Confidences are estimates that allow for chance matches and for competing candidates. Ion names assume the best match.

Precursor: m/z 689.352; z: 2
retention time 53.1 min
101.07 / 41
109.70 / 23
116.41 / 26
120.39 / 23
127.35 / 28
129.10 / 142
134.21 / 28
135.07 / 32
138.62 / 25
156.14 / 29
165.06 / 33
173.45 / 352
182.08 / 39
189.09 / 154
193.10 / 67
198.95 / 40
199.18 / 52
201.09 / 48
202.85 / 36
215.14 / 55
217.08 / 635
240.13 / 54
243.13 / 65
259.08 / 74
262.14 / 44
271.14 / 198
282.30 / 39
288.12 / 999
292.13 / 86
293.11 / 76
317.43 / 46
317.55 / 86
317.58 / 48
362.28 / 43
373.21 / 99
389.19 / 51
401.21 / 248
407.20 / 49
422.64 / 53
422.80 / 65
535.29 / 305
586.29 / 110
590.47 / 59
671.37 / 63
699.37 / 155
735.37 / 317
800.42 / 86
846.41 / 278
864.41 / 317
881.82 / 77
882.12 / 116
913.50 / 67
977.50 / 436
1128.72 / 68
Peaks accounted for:
m/z 288.12: b3
m/z 217.08: b2
m/z 977.50: y8
m/z 735.37: y6
m/z 864.41: y7
m/z 535.29: y4
m/z 846.41: y7-H2O
m/z 401.21: b4
m/z 189.09: a2
m/z 373.21: a4
m/z 800.42: y7-CH4SO
m/z 913.50: y8-CH4SO
m/z 243.13: LE internal
m/z 215.14: y2-CH4SO
m/z 389.19: y3-H2O
m/z 407.20: y3
m/z 201.09: EA internal
m/z 101.07: imm Q
Proposed peptide: SEALLEAEKQM(+15.99)L
Probability correct: 99%
PTMs: oxidation on M11; Chemical formula: C58H100N14O22S; Calculated monoisotopic mass: 1376.6857 Da; Matched intensity: 63%; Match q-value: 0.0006; Protein match: Protein mono-ADP-ribosyltransferase PARP14 (PARP14, Q460N5); Protein positions: 582-593; Taxon: Homo sapiens; Order not shown by the fragments: S1-E2, A7-E8, Q10-L12

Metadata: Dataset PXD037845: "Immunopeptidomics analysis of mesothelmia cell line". Sample origin: Homo sapiens. Which protease was used? None; the peptides were measured undigested. Instrument | Orbitrap Fusion.